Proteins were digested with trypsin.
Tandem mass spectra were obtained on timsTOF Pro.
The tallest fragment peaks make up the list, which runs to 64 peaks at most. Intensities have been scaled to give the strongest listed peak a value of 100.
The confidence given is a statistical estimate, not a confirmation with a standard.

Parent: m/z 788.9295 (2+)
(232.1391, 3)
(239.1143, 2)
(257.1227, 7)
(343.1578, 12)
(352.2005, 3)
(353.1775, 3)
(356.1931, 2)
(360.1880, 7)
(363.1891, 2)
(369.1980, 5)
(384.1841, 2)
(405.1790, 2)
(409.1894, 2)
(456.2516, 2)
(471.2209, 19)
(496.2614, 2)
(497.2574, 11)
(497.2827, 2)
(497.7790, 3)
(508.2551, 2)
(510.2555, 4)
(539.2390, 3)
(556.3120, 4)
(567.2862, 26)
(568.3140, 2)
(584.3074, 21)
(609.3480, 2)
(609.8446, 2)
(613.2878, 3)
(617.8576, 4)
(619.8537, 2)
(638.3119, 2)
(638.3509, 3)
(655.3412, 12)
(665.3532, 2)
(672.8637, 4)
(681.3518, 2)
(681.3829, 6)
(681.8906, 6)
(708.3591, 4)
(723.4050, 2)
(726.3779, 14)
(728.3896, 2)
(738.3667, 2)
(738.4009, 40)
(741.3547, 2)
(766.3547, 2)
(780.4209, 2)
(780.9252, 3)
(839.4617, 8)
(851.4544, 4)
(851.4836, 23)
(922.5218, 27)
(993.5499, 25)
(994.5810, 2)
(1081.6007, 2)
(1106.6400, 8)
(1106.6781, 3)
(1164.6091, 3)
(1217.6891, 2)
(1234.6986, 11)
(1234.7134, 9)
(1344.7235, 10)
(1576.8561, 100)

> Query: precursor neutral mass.
M = (m/z − 1.00728) × 2 = 1575.844 Da.

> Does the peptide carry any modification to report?
No modification to report.

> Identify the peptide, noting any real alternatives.
DVQQLAALGLAQHGR (near certain)

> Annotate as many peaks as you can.
232.1391 y2; 369.1980 y3; 497.2574 y4; 681.3829 y6; 738.4009 y7; 851.4836 y8; 922.5218 y9; 993.5499 y10; 497.2827 y10 2+; 1106.6400 y11; 1234.6986 y12; 617.8576 y12 2+; 681.8906 y13 2+; 343.1578 b3; 471.2209 b4; 584.3074 b5; 655.3412 b6; 726.3779 b7; 839.4617 b8; 1217.6891 y12-NH3; 609.3480 y12-NH3 2+; 638.3119 b6-NH3; 708.3591 b7-H2O; 556.3120 a5; 780.4209 precursor-NH3 2+; 1576.8561 precursor; 257.1227 int. QQ; 356.1931 int. VQQ; 609.8446 y12-NH3 2+ M+1; 780.9252 precursor-NH3 2+ M+1

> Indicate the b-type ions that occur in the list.
b3, b4, b5, b6, b7 and b8.

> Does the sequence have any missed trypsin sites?
Zero.

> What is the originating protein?
Uncharacterized protein (CCNA_01458, A0A0H3C6M1), residues 60 to 74.

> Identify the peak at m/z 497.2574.
m/z: 497.2574 | Ion: y4 | Description: the last 4 residues (QHGR), charge 1+